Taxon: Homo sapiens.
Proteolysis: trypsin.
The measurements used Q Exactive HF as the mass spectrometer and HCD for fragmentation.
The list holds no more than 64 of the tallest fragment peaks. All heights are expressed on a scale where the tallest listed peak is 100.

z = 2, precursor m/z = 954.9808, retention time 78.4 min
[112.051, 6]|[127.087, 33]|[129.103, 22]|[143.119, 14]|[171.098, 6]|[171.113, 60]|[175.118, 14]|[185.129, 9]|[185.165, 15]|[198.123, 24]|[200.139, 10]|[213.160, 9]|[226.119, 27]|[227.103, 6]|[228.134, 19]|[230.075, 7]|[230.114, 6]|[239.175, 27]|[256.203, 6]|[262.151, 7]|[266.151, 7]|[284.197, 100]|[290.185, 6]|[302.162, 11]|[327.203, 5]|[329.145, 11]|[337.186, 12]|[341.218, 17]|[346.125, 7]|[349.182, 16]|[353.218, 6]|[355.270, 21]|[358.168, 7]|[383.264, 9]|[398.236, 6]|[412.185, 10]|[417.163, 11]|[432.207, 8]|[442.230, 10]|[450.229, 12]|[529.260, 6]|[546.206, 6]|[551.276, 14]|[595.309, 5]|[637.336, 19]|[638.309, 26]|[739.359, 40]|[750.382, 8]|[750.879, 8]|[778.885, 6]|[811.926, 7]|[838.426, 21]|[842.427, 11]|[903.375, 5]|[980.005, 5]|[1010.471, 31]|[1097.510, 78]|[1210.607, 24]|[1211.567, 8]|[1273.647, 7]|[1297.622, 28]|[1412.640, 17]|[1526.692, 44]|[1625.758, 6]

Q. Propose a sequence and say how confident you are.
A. VALVNDSLSD[Carbamidomethyl]VTSTTSSR
Probability correct: 0.90

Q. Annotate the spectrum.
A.
m/z 143.12: a2
m/z 171.11: b2
m/z 175.12: y1
m/z 185.13: int. AL
m/z 185.17: int. LV-CO
m/z 213.16: int. LV
m/z 230.08: int. ND
m/z 256.20: a3
m/z 262.15: y2
m/z 284.20: b3
m/z 327.20: int. LVN
m/z 329.15: int. VND
m/z 349.18: y3
m/z 355.27: a4
m/z 383.26: b4
m/z 398.24: int. ALVN
m/z 442.23: int. LVND
m/z 450.23: y4
m/z 551.28: y5
m/z 595.31: b6-NH3
m/z 638.31: y6
m/z 739.36: y7
m/z 838.43: y8
m/z 1010.47: y9
m/z 1097.51: y10
m/z 1210.61: y11
m/z 1297.62: y12
m/z 1412.64: y13
m/z 1526.69: y14
m/z 1625.76: y15

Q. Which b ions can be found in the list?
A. b2, b3 and b4.